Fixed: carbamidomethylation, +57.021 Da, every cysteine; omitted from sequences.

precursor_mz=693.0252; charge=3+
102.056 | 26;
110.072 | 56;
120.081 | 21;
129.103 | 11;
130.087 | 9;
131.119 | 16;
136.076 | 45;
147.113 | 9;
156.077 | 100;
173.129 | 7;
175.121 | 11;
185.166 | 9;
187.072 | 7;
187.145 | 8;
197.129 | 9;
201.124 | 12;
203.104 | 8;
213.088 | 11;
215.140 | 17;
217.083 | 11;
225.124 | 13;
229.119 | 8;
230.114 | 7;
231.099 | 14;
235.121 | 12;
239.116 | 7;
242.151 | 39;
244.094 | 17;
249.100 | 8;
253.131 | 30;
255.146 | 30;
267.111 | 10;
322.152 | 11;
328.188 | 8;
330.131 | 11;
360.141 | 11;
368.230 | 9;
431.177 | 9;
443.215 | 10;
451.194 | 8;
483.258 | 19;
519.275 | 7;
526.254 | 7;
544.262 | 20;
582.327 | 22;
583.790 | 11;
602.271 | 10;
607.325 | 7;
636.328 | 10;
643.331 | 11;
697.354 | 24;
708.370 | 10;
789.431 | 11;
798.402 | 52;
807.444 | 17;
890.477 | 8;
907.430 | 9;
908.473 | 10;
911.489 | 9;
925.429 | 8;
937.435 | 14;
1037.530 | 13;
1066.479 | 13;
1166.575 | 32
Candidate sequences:
1. LQVEHTVTEEITDVDLVH 0.99
Mods: none; Monoisotopic mass: 2076.0375 Da; Cleavages seen: 13 of 17; Protein match: Pyruvate carboxylase, mitochondrial (PC, P11498); Protein's organism: Homo sapiens; Neutral mass: 2076.054 Da; Order not fixed by the main ion series: L1-Q2, V3-H5, T8-E9
What each peak is: imm. E 102.056, imm. H 110.072, y1 156.077, internal TV-CO 173.129, internal IT-CO 187.145, internal IT-H2O 197.129, internal TV 201.124, internal TE-CO 203.104, internal TE-H2O 213.088, internal IT 215.140, internal TD 217.083, b2-NH3 225.124, internal VE 229.119, internal TE 231.099, internal HT 239.116, b2 242.151, internal EH-H2O 249.100, y2 255.146, internal EH 267.111, internal VDL 328.188, internal DVD 330.131, internal TEE 360.141, y3 368.230, internal TDVD 431.177, internal DVDL 443.215, y4 483.258, y5 582.327, b10^2+ 583.790, b5 607.325, y6 697.354, b6 708.370, b7-H2O 789.431, y7 798.402, b7 807.444, b8-H2O 890.477, y8 911.489, b9 1037.530, b10 1166.575

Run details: The biological source of the sample is Homo sapiens. Precursors were fragmented using HCD.